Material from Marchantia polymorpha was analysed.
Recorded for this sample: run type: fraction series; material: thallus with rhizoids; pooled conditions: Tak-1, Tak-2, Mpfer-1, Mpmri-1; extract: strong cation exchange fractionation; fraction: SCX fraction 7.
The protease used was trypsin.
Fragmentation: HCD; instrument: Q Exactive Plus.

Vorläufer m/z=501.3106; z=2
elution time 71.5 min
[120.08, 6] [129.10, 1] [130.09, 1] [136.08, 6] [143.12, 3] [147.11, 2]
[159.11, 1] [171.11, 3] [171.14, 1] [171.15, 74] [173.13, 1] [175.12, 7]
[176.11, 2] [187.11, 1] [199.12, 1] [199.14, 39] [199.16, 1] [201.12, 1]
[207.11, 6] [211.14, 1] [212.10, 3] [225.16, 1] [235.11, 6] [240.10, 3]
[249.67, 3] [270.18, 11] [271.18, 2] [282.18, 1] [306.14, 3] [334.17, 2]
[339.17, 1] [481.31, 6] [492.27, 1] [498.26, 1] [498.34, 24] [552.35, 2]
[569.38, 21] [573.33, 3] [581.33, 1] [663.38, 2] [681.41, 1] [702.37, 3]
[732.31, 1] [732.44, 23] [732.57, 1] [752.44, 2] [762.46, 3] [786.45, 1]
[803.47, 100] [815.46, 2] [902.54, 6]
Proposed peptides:
  VVAYAPLLR, firm, 99%
PTMs: none
Molecular formula: C48H80N12O11
Bonds covered: 6 of 8
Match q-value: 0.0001
From protein: Serine aminopeptidase S33 domain-containing protein (AXG93_3137s1070, A0A176W3S4)
Species: Marchantia polymorpha
Order not fixed by the main ion series: P6-L8
Peak assignments: 803.47 [y7] | 171.15 [a2] | 199.14 [b2] | 498.34 [y4] | 732.44 [y6] | 569.38 [y5] | 270.18 [b3] | 175.12 [y1] | 902.54 [y8] | 235.11 [int. AY] | 481.31 [y4-NH3] | 207.11 [int. AY-CO] | 136.08 [imm(Y)] | 143.12 [int. VA-CO] | 306.14 [int. AYA] | 171.11 [int. VA] | 249.67 [y4^2] | 334.17 [int. VAY] | 271.18 [y2-NH3] | 552.35 [y5-NH3] | 211.14 [int. PL] | 282.18 [int. APL] | 786.45 [y7-NH3]